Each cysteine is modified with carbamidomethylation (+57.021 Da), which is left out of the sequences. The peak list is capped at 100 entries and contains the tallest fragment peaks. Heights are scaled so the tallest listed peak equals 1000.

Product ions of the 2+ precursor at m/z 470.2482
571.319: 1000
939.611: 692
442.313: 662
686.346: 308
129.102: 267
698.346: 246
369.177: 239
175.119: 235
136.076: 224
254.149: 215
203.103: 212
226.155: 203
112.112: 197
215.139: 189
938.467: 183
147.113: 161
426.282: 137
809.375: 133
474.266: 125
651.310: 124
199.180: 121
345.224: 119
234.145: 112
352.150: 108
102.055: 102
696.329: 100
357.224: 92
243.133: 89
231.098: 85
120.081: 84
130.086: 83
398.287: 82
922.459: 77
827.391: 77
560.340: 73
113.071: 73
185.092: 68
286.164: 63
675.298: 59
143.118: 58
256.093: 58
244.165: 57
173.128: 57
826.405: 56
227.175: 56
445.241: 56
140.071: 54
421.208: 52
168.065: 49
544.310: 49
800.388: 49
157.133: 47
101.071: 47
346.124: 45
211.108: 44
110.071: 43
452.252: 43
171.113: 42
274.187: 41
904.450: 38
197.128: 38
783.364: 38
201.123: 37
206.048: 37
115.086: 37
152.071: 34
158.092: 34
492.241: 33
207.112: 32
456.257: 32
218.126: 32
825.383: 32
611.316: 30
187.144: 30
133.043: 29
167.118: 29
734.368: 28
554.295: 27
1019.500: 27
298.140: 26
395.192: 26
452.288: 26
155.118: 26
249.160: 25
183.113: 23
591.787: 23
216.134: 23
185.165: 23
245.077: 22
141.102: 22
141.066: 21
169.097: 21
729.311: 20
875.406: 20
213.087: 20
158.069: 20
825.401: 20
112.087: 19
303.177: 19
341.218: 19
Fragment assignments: 175.119 [y1], 274.187 [y2], 345.224 [y3], 474.266 [y4], 571.319 [y5], 286.164 [y5++], 686.346 [y6], 800.388 [y7], 254.149 [b2], 369.177 [b3], 158.092 [y1-NH3], 456.257 [y4-H2O], 554.295 [y5-NH3], 783.364 [y7-NH3], 352.150 [b3-NH3], 112.112 [a1], 226.155 [a2], 298.140 [internal-PEA], 102.055 [imm. E], 112.087 [imm. R-NH3]
Assignment: [Delta:H(2)C(2)]-LNDPEAVR
How sure: good, 85%
Competing matches: another sequence or form (speculative, 15%)
Error: -0.3 ppm | Matched intensity: 33% | Bonds covered: 7 of 7 | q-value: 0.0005 | Precursor neutral mass: 938.482 Da

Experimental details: Organism of origin: Nicotiana benthamiana. Conditions of this sample: material: leaf nuclear fractions and isolated Cajal bodies; extract: fluorescence-activated sorted nuclei and particles, crosslink reversed; method: label-free, Orbitrap Exploris 480, top20 HCD; pooled peak list. Cleavage enzyme: trypsin. Charge deconvolution was applied to those fragments whose charge was readable.